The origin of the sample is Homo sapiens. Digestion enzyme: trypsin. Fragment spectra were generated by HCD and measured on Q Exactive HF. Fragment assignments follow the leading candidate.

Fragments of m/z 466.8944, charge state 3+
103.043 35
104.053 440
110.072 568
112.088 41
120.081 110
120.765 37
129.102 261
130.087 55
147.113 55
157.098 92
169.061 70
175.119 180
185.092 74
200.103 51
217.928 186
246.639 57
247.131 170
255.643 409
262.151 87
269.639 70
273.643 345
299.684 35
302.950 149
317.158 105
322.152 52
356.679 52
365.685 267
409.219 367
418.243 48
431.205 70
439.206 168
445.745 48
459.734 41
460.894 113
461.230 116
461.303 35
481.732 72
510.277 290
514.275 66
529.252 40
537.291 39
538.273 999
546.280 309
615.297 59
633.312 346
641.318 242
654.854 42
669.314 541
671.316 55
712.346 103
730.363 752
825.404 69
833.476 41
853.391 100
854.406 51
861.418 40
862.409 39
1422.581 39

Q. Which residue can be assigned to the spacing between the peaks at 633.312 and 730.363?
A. Gap of 97.051 observed, consistent with residue mass 97.053 for proline (P).

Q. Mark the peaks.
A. 104.053 imm M; 110.072 imm H; 112.088 imm R-NH3; 120.081 imm F; 129.102 internal GV-CO; 157.098 internal GV; 175.119 y1; 185.092 internal PS; 262.151 y2; 269.639 b5^2; 273.643 y4^2; 317.158 y5^2; 322.152 internal PSH; 356.679 y6-H2O^2; 365.685 y6^2; 409.219 y3; 431.205 y7^2; 439.206 b4; 460.894 parent-H2O^3; 461.230 parent-H2O^3 M+1; 510.277 a5; 529.252 y4-NH3; 538.273 b5; 546.280 y4; 615.297 y5-H2O; 633.312 y5; 641.318 a6; 669.314 b6; 712.346 y6-H2O; 730.363 y6; 825.404 a8; 853.391 b8

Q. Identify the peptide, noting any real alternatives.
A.
* [Gln->pyro-Glu]-QRNGVMPSHFSR: 99%

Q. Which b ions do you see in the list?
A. b4, b5, b6 and b8.

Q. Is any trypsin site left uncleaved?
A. Yes: after R2 (1 in all).

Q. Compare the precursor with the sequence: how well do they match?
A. Taking 466.8947 as the calculated m/z, the error equals -0.6 ppm.

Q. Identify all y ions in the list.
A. y1, y2, y3, y4, y5, y6 and y7.